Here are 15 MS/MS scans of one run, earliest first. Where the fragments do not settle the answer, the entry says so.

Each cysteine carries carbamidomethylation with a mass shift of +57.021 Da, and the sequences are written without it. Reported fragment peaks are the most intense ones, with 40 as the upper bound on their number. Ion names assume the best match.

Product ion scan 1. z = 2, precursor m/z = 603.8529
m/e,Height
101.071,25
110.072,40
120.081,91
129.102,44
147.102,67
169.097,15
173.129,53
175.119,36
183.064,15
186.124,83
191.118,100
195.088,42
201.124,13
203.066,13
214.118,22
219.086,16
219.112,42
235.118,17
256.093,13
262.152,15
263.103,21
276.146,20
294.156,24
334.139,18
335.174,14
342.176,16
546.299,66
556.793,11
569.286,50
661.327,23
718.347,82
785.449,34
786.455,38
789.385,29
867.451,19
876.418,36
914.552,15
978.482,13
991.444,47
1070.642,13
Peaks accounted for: 175.119 [y(1) +R], 785.449 [y(7)], 195.088 [b(2) +HG], 294.156 [b(3) +V], 276.146 [b(3)-H2O], 110.072 [immonium H]
Matches:
* HGVKPETVALR | good

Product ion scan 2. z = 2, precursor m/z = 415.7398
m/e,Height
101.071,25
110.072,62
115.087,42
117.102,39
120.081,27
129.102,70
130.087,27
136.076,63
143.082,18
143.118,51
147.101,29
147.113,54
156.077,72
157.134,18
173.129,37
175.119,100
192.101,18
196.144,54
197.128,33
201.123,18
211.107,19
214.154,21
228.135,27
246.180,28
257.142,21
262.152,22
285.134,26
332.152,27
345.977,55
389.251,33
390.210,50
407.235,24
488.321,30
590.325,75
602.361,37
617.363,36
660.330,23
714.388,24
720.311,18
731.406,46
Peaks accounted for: 175.119 [y(1) +R], 389.251 [y(3) +LT], 488.321 [y(4) +V], 617.363 [y(5) +E], 731.406 [y(6) +N]
Matches:
* VNEVLTR | firm
Source protein: Uncharacterized protein (CHLRE_05g236700v5, A0A2K3DSU5)

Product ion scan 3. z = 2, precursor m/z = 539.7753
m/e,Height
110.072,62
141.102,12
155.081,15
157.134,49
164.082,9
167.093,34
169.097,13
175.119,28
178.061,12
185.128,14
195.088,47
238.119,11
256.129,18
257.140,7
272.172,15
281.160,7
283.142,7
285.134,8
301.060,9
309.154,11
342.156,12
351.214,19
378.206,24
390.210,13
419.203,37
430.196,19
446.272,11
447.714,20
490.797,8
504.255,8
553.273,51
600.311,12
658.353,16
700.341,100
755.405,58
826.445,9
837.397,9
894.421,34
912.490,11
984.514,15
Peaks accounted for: 175.119 [y(1) +R], 390.210 [y(3) +TN], 553.273 [y(4) +Y], 700.341 [y(5) +F], 837.397 [y(6) +H], 419.203 [y(6) 2+], 894.421 [y(7) +G], 447.714 [y(7) 2+], 504.255 [y(8) 2+ +L], 185.128 [b(2) +AL], 157.134 [a(2)], 167.093 [int. GH-CO], 195.088 [int. GH], 257.140 [int. HF-CO], 285.134 [int. HF], 342.156 [int. GHF], 110.072 [immonium H]
Matches:
* ALGHFYTNR | firm
Source protein: Flagellar associated protein (CHLRE_05g245701v5, A0A2K3DS96)

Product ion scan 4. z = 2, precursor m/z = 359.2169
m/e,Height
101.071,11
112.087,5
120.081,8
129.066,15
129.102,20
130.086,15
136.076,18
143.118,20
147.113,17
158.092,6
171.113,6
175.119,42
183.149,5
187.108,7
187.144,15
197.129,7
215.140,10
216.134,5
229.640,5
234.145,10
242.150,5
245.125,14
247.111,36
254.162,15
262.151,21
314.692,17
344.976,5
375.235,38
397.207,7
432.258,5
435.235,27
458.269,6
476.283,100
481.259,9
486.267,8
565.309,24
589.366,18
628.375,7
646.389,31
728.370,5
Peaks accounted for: 175.119 [y(1) +R], 262.151 [y(2) +S], 375.235 [y(3) +L], 476.283 [y(4) +T], 589.366 [y(5) +L], 646.389 [y(6) +G], 129.066 [b(2) +AG], 242.150 [b(3) +L], 158.092 [y(1)-NH3], 245.125 [y(2)-NH3], 458.269 [y(4)-H2O], 229.640 [y(4)-H2O 2+], 628.375 [y(6)-H2O], 314.692 [y(6)-H2O 2+], 101.071 [a(2)], 143.118 [int. GL-CO], 171.113 [int. GL], 187.144 [int. LT-CO], 197.129 [int. LT-H2O], 215.140 [int. LT], 112.087 [immonium R-NH3]
Matches:
* AGLTLSR | firm
Source protein: Uncharacterized protein (CHLRE_03g200700v5, A0A2K3DZF0)

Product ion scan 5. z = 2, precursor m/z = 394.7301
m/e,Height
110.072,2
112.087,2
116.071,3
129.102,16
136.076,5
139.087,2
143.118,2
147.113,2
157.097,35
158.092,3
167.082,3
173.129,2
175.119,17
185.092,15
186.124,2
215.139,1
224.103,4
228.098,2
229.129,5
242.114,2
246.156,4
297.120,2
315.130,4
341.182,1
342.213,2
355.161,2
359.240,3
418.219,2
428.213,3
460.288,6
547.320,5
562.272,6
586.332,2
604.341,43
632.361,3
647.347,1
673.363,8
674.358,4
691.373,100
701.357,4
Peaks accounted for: 147.113 [y(1) +K], 632.361 [y(6)], 157.097 [b(2) +GV], 139.087 [b(2)-H2O], 129.102 [a(2)]
Matches:
* GVDVASIK | fair

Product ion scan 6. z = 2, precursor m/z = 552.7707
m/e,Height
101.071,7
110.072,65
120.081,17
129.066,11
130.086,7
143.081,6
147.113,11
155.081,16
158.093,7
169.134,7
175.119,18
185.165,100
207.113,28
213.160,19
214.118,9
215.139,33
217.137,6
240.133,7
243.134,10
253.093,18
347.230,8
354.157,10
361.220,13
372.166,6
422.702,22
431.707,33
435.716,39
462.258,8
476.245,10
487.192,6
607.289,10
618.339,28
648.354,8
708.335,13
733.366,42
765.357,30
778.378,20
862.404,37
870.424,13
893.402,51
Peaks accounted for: 175.119 [y(1) +R], 618.339 [y(5)], 733.366 [y(6) +D], 870.424 [y(7) +H], 435.716 [y(7) 2+], 372.166 [b(3) +SFH], 487.192 [b(4) +D], 158.093 [y(1)-NH3], 354.157 [b(3)-H2O], 207.113 [a(2)], 101.071 [immonium Q], 110.072 [immonium H], 120.081 [immonium F]
Matches:
* SFHDMIQAR | good
Source protein: Uncharacterized protein (CHLRE_02g145850v5, A8J0X0)

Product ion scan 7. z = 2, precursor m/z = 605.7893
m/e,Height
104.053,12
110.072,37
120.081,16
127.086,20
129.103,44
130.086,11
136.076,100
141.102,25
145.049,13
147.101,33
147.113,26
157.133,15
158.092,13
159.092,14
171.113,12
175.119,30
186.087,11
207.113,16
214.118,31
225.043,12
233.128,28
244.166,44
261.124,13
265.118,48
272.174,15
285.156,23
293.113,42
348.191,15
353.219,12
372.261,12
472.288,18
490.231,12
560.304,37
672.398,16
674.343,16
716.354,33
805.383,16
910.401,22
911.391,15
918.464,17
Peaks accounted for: 147.113 [y(1) +K], 560.304 [y(5)], 674.343 [y(6) +N], 805.383 [y(7) +M], 918.464 [y(8) +L], 293.113 [b(2) +YE], 129.103 [y(1)-H2O], 130.086 [y(1)-NH3], 265.118 [a(2)], 104.053 [immonium M], 136.076 [immonium Y]
Matches:
* YELMNPSTQK | good
Source protein: Eukaryotic release factor 1 (CHLRE_13g587050v5, Q8VZZ5)

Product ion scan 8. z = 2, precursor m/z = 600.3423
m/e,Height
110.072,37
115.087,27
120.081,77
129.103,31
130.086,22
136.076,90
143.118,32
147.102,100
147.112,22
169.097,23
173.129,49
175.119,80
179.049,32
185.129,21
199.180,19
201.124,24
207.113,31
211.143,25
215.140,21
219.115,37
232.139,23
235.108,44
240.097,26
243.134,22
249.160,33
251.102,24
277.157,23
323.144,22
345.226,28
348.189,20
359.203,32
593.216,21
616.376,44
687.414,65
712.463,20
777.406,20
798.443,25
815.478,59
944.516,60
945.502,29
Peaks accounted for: 175.119 [y(1) +R], 232.139 [y(2) +G], 345.226 [y(3) +L], 616.376 [y(6) +SAL], 687.414 [y(7) +A], 815.478 [y(8) +Q], 944.516 [y(9) +E], 798.443 [y(8)-NH3], 115.087 [a(2)]
Matches:
* AAIEQASALLGR | firm
Source protein: Uncharacterized protein (CHLRE_01g046324v5, A0A2K3E7R8)

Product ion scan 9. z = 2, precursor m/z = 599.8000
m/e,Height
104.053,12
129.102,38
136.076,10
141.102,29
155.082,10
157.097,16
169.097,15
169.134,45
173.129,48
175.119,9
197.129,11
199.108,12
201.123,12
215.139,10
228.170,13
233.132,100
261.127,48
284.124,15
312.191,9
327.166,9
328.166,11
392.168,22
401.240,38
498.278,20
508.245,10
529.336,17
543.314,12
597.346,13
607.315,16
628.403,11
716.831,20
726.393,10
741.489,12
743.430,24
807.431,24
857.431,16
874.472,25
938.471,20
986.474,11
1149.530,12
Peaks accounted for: 508.245 [y(4)], 607.315 [y(5) +V], 807.431 [y(7) +SI], 938.471 [y(8) +M], 261.127 [b(2) +M(ox)L], 392.168 [b(3) +M], 129.102 [y(1)-H2O], 228.170 [y(2)-H2O], 543.314 [y(5)-CH4SO], 743.430 [y(7)-CH4SO], 874.472 [y(8)-CH4SO], 197.129 [b(2)-CH4SO], 233.132 [a(2)], 104.053 [immonium M]
Matches:
* M(ox)LMSIVDM(ox)VK | good
Source protein: Fungal lipase-type domain-containing protein (CHLRE_09g390615v5, A0A2K3DE56)

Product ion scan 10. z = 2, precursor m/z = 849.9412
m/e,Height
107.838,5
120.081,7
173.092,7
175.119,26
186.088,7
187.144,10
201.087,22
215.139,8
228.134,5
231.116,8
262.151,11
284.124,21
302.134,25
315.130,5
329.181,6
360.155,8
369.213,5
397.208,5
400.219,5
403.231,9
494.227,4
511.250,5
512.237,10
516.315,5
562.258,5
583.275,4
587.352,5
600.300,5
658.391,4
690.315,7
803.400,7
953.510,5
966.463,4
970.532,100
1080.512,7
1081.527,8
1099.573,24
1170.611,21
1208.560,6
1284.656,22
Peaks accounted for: 175.119 [y(1) +R], 403.231 [y(3) +LD], 516.315 [y(4) +I], 587.352 [y(5) +A], 658.391 [y(6) +A], 970.532 [y(9) +PNT], 1099.573 [y(10) +E], 1170.611 [y(11) +A], 1284.656 [y(12) +N], 201.087 [b(2) +AE], 302.134 [b(3) +T], 600.300 [b(6) +LNA], 953.510 [y(9)-NH3], 284.124 [b(3)-H2O], 397.208 [b(4)-H2O], 511.250 [b(5)-H2O], 512.237 [b(5)-NH3], 583.275 [b(6)-NH3], 173.092 [a(2)], 186.088 [int. NA], 187.144 [int. TL-CO], 215.139 [int. TL], 228.134 [int. LN], 315.130 [int. NAE], 329.181 [int. TLN], 400.219 [int. TLNA]
Matches:
* AETLNAEPNTAAILDR | firm
Source protein: Flagellar associated protein (CHLRE_03g199500v5, A0A2K3DZI2)

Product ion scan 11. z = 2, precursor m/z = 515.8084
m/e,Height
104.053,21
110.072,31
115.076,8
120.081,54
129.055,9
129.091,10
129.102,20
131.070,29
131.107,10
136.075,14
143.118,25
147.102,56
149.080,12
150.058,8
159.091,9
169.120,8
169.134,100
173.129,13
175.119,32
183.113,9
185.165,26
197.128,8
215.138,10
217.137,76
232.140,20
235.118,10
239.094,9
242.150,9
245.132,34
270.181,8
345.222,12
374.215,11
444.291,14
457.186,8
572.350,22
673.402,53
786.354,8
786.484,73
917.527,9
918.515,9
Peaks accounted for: 175.119 [y(1) +R], 232.140 [y(2) +G], 345.222 [y(3) +I], 444.291 [y(4) +V], 572.350 [y(5) +Q], 673.402 [y(6) +T], 786.484 [y(7) +L], 917.527 [y(8) +M], 245.132 [b(2) +LM], 217.137 [a(2)], 197.128 [int. LT-H2O], 215.138 [int. LT], 270.181 [int. VIG], 104.053 [immonium M]
Matches:
* LMLTQVIGR | firm
Source protein: Uncharacterized protein (CHLRE_01g018750v5, A0A2K3E5X0)

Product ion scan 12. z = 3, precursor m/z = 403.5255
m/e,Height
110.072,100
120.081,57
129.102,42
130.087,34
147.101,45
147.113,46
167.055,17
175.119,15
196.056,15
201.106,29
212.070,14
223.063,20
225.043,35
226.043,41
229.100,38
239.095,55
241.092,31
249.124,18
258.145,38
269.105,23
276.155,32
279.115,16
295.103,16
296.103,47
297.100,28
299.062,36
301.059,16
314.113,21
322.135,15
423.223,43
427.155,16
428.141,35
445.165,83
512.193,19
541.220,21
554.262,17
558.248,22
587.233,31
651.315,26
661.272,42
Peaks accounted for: 147.113 [y(1) +K], 276.155 [y(2) +E], 423.223 [y(3) +F], 554.262 [y(4) +M], 651.315 [y(5) +P], 445.165 [b(3) +CFH], 558.248 [b(4) +L], 129.102 [y(1)-H2O], 130.087 [y(1)-NH3], 258.145 [y(2)-H2O], 427.155 [b(3)-H2O], 110.072 [immonium H], 120.081 [immonium F]
Matches:
* CFHLPMFEK | firm
Source protein: Uncharacterized protein (CHLRE_17g706600v5, A0A2K3CPA4)

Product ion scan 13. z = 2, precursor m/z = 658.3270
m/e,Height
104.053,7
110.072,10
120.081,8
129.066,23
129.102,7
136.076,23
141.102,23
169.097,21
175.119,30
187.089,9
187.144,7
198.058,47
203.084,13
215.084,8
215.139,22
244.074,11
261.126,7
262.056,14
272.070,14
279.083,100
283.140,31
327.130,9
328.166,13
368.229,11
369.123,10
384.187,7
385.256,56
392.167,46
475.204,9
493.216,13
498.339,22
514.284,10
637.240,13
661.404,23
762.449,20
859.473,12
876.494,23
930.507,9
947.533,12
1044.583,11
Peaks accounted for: 175.119 [y(1) +R], 385.256 [y(3) +PL], 498.339 [y(4) +L], 661.404 [y(5) +Y], 762.449 [y(6) +T], 876.494 [y(7) +N], 947.533 [y(8) +A], 1044.583 [y(9) +P], 272.070 [b(2) +(pyro)-QC], 369.123 [b(3) +P], 368.229 [y(3)-NH3], 859.473 [y(7)-NH3], 930.507 [y(8)-NH3], 514.284 [y(9)-NH3 2+], 637.240 [b(6)-H2O], 244.074 [a(2)], 141.102 [int. PA-CO], 169.097 [int. PA], 283.140 [int. PAN], 384.187 [int. PANT], 136.076 [immonium Y]
Matches:
* (pyro)-QCPANTYLPLR | firm

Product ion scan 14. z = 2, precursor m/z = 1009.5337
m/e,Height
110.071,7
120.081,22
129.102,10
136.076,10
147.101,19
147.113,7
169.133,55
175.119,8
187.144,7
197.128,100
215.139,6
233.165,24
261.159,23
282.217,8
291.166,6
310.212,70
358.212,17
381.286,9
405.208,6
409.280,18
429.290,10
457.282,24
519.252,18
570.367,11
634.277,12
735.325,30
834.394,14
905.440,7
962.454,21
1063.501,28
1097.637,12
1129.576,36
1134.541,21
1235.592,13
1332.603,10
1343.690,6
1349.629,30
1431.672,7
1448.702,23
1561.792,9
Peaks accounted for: 147.113 [y(1) +K], 291.166 [y(3) +SG], 405.208 [y(4) +N], 519.252 [y(5) +N], 634.277 [y(6) +D], 735.325 [y(7) +T], 834.394 [y(8) +V], 905.440 [y(9) +A], 962.454 [y(10) +G], 1063.501 [y(11) +T], 1134.541 [y(12) +A], 1235.592 [y(13) +T], 1349.629 [y(14) +N], 1448.702 [y(15) +V], 1561.792 [y(16) +I], 261.159 [b(2) +FL], 358.212 [b(3) +P], 457.282 [b(4) +V], 570.367 [b(5) +I], 129.102 [y(1)-H2O], 1332.603 [y(14)-NH3], 1431.672 [y(15)-NH3], 233.165 [a(2)], 169.133 [int. PV-CO], 197.128 [int. PV], 310.212 [int. LPV], 409.280 [int. PVIV], 120.081 [immonium F]
Matches:
* FLPVIVNTATGAVTDNNSGK | firm
Source protein: Fibrocystin-L (CHLRE_07g340450v5, A0A2K3DKH4)

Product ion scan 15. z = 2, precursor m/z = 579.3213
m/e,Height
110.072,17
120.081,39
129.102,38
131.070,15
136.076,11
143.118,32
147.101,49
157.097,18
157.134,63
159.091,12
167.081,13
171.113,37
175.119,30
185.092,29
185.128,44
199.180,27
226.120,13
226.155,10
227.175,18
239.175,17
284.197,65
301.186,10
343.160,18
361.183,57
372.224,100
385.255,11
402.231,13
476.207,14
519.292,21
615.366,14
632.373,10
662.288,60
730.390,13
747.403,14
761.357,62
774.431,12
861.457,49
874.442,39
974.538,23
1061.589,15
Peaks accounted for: 175.119 [y(1) +R], 361.183 [y(3) +GE], 476.207 [y(4) +D], 662.288 [y(5) +W], 761.357 [y(6) +V], 874.442 [y(7) +L], 171.113 [b(2) +GL], 284.197 [b(3) +L], 143.118 [a(2)], 159.091 [immonium W]
Matches:
* GLLLVWDGER | firm

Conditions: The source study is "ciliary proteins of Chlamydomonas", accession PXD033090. The analysed material came from Chlamydomonas reinhardtii. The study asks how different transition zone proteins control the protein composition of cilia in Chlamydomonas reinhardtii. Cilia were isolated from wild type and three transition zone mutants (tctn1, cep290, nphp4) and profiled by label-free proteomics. Peptides were produced with trypsin as the protease. Instrument: Q Exactive HF; fragmentation: HCD.